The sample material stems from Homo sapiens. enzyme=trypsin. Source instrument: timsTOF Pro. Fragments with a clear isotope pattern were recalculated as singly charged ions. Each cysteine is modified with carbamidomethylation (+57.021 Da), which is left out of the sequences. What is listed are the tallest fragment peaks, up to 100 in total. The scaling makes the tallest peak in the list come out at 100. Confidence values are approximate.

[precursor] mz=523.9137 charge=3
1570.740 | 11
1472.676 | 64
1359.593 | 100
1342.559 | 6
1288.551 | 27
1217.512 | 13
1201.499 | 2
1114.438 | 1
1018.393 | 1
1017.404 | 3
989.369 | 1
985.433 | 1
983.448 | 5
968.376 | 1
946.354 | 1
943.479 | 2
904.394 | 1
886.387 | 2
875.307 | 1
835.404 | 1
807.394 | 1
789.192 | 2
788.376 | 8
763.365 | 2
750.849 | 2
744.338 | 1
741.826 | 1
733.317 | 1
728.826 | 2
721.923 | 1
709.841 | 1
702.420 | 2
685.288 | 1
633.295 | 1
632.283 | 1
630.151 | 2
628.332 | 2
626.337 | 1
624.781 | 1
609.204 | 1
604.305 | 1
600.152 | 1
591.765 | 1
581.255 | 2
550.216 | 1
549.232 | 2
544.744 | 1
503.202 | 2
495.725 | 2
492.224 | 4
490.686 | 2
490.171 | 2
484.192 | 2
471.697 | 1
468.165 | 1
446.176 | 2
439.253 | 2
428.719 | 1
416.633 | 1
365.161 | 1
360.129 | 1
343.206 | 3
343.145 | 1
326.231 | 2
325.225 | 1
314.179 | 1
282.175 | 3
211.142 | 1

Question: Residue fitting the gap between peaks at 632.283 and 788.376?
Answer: The gap comes to 156.093. The residue that fits is arginine (R), residue mass 156.101.

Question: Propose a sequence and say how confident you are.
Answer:
1. PLAAGCPDRCEPAR: very strong, 99%

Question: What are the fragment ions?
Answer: 343.21 [y(3) +PAR]; 632.28 [y(5) +CE]; 788.38 [y(6) +R]; 1217.51 [y(10)]; 1288.55 [y(11) +A]; 1359.59 [y(12) +A]; 1472.68 [y(13) +L]; 211.14 [b(2) +PL]; 886.39 [y(7)-NH3]; 983.45 [y(8)-NH3]; 492.22 [y(8)-NH3²⁺]; 1342.56 [y(12)-NH3]

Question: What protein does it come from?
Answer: Serine protease HTRA1 (HTRA1, Q92743), residues 32 to 45.

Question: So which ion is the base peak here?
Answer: The signal at m/z 1359.593 is annotated y(12): the last 12 residues (AAGCPDRCEPAR), charge 1+.

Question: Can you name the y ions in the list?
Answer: y3, y5, y6, y10, y11, y12 and y13.

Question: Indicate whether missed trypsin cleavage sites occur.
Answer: 1, on the C-terminal side of R9.